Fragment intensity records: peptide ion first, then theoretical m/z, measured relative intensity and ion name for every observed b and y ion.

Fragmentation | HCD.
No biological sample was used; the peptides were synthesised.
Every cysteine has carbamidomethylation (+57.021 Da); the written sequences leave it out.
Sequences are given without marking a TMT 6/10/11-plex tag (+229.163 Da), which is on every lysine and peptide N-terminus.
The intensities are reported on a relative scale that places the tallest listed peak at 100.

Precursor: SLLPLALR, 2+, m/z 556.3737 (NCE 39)
175.1190 67 y(1)
288.2030 5 y(2)
317.2022 20 b(1)
359.2401 4 y(3)
430.2863 37 b(2)
472.3242 2 y(4)
543.3704 100 b(3)
569.3770 29 y(5)
640.4232 6 b(4)
682.4610 11 y(6)
753.5072 30 b(5)
795.5451 12 y(7)
824.5443 38 b(6)
937.6284 9 b(7)

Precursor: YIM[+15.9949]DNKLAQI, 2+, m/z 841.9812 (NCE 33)
393.2336 100 b(1)
506.3176 55 b(2)
620.3440 27 b(6) 2+
676.8860 73 b(7) 2+
712.4046 91 b(8) 2+
768.3799 45 b(4)
776.4339 100 b(9) 2+
915.5825 91 y(6)
1030.6094 18 y(7)
1177.6448 9 y(8)
1290.7289 9 y(9)

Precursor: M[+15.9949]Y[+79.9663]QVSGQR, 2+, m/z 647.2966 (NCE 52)
175.1190 100 y(1)
303.1775 10 y(2)
360.1990 27 y(3)
377.2056 7 b(1)
447.2310 17 y(4)
546.2994 9 y(5)
620.2353 4 b(2)
674.3580 6 y(6)
917.3877 6 y(7)

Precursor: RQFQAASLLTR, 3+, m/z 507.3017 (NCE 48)
175.1190 100 y(1)
193.6393 14 b(1) 2+
257.6686 9 b(2) 2+
276.1666 15 y(2)
331.2028 12 b(3) 2+
386.2713 26 b(1)
389.2507 20 y(3)
395.2321 35 b(4) 2+
430.2534 4 y(8) 2+
430.7506 31 b(5) 2+
466.2692 37 b(6) 2+
502.3347 10 y(4)
509.7852 32 b(7) 2+
514.3299 3 b(2)
566.3273 2 b(8) 2+
589.3668 22 y(5)
660.4039 19 y(6)
661.3983 17 b(3)
731.4410 16 y(7)
789.4569 5 b(4)
859.4996 5 y(8)
860.4940 6 b(5)
931.5311 3 b(6)
1006.5680 3 y(9)
1018.5632 5 b(7)
1134.6266 2 y(10)

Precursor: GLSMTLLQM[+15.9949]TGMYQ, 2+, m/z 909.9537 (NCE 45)
147.0764 43 y(1)
287.1917 28 b(1)
310.1397 20 y(2)
400.2757 30 b(2)
487.3078 63 b(3)
618.3483 56 b(4)
719.3959 100 b(5)
832.4800 65 b(6)
945.5640 17 b(7)
1073.6227 6 b(8)

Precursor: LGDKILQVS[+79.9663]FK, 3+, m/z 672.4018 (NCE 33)
343.2543 24 b(1)
376.2757 40 y(1)
436.7839 15 b(4) 2+
493.3260 47 b(5) 2+
515.3027 55 b(3)
523.3442 39 y(2)
549.8680 62 b(6) 2+
613.8973 100 b(7) 2+
663.4315 41 b(8) 2+
690.3425 8 y(3)
750.9514 16 y(8) 2+
872.5605 6 b(4)

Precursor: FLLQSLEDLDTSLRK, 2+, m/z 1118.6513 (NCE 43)
376.2757 39 y(1)
377.2386 100 b(1)
490.3227 79 b(2)
531.3295 2 y(7) 2+
532.3768 5 y(2)
603.4067 33 b(3)
645.4609 4 y(3)
731.4653 21 b(4)
732.4929 8 y(4)
753.4222 2 y(11) 2+
818.4974 13 b(5)
833.5406 52 y(5)
948.5676 5 y(6)
1060.6240 5 b(7)
1061.6516 21 y(7)
1175.6510 6 b(8)
1176.6786 8 y(8)
1305.7212 2 y(9)
1418.8052 2 y(10)
1505.8373 4 y(11)

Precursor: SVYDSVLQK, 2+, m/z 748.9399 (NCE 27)
317.2022 22 b(1)
376.2757 40 y(1)
416.2707 39 b(2)
504.3343 33 y(2)
579.3340 17 b(3)
617.4184 37 y(3)
694.3609 99 b(4)
716.4868 10 y(4)
781.3929 14 b(5)
803.5188 100 y(5)
880.4614 22 b(6)
918.5458 15 y(6)
993.5454 18 b(7)
1081.6091 26 y(7)
1121.6040 15 b(8)
1180.6775 11 y(8)

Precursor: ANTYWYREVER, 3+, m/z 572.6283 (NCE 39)
175.1190 100 y(1)
301.2073 12 b(1)
304.1616 6 y(2)
344.6905 2 y(5) 2+
403.2299 17 y(3)
415.2502 24 b(2)
426.2221 4 y(6) 2+
516.2979 63 b(3)
519.2618 3 y(7) 2+
532.2725 21 y(4)
592.8062 9 b(7) 2+
600.7935 5 y(8) 2+
657.3275 14 b(8) 2+
679.3613 46 b(4)
706.8616 9 b(9) 2+
708.3387 8 y(10) 2+
771.3829 23 b(10) 2+
851.4370 1 y(6)
865.4406 11 b(5)

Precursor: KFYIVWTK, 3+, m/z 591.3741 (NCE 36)
294.2177 16 b(1) 2+
367.7519 25 b(2) 2+
376.2757 49 y(1)
449.2836 97 b(3) 2+
477.3234 60 y(2)
505.8256 100 b(4) 2+
555.3598 78 b(5) 2+
587.4281 9 b(1)
648.3995 12 b(6) 2+
663.4027 78 y(3)
698.9233 9 b(7) 2+
734.4965 4 b(2)
762.4711 43 y(4)
875.5552 18 y(5)
1010.6439 17 b(4)
1038.6185 7 y(6)
1109.7123 17 b(5)
1185.6869 7 y(7)

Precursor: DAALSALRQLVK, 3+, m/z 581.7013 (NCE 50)
345.1971 60 b(1)
376.2757 76 y(1)
416.2343 50 b(2)
475.3441 55 y(2)
487.2714 100 b(3)
514.3085 15 b(8) 2+
578.3378 7 b(9) 2+
588.4282 24 y(3)
600.3555 53 b(4)
684.4141 8 b(11) 2+
687.3875 57 b(5)
699.9533 10 y(11) 2+
716.4868 15 y(4)
758.4246 37 b(6)
871.5087 11 b(7)

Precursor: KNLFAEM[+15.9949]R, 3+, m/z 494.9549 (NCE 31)
175.1190 13 y(1)
294.2177 8 b(1) 2+
322.1544 18 y(2)
351.2392 9 b(2) 2+
407.7812 15 b(3) 2+
481.3154 19 b(4) 2+
516.8339 22 b(5) 2+
522.2341 2 y(4)
581.3552 100 b(6) 2+
654.8729 7 b(7) 2+
669.3025 3 y(5)
896.4294 1 y(7)